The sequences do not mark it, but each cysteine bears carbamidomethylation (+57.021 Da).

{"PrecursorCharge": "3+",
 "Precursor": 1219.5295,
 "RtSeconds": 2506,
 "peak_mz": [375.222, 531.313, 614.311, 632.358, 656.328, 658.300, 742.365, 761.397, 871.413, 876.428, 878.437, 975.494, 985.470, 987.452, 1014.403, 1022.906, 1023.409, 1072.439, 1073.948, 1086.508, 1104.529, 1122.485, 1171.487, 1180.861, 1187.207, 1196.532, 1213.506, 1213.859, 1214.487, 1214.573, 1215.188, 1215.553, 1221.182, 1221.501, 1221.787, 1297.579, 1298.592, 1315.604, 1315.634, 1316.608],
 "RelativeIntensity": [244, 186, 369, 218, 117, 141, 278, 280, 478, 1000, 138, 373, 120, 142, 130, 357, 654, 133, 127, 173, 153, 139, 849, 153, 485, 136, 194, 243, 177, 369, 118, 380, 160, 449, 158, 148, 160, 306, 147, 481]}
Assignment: EAVSNIQENTQTPTVQEES[+79.9663]EEEEVDETGVEVK
Est. probability: 0.99
Modifications: phosphorylation on S19 | Chemical formula: C146H235N38O69P | Explained intensity: 76% | Bonds covered: 15 of 31 | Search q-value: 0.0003 | Protein: Nascent polypeptide-associated complex subunit alpha (NACA, Q13765) | Observed mass: 3655.567 Da | Stretches of unproven order: E1-I6, N9-T10, P13-T14, Q16-E22, G28-V29, E30-K32
Marked peaks: 375.222 [y(3)]; 531.313 [y(5)]; 614.311 [b(6)]; 632.358 [y(6)]; 742.365 [b(7)]; 761.397 [y(7)]; 871.413 [b(8)]; 876.428 [y(8)]; 975.494 [y(9)]; 1014.403 [y(17)-17^2]; 1022.906 [y(17)^2]; 1023.409 [y(17)^2 13C]; 1072.439 [y(18)^2]; 1086.508 [b(10)]; 1104.529 [y(10)]; 1122.485 [y(20)-98^2]; 1171.487 [y(20)^2]; 1196.532 [b(11)-18]; 1213.506 [precursor-18^3]; 1213.859 [precursor-17^3]; 1214.573 [b(11)]; 1215.553 [y(11)-18]; 1297.579 [b(12)-18]; 1298.592 [b(12)-17]; 1315.604 [b(12)]; 1316.608 [b(12) 13C]

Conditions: Taxon: Homo sapiens. Protease for the digest: trypsin. Instrument = autoflex.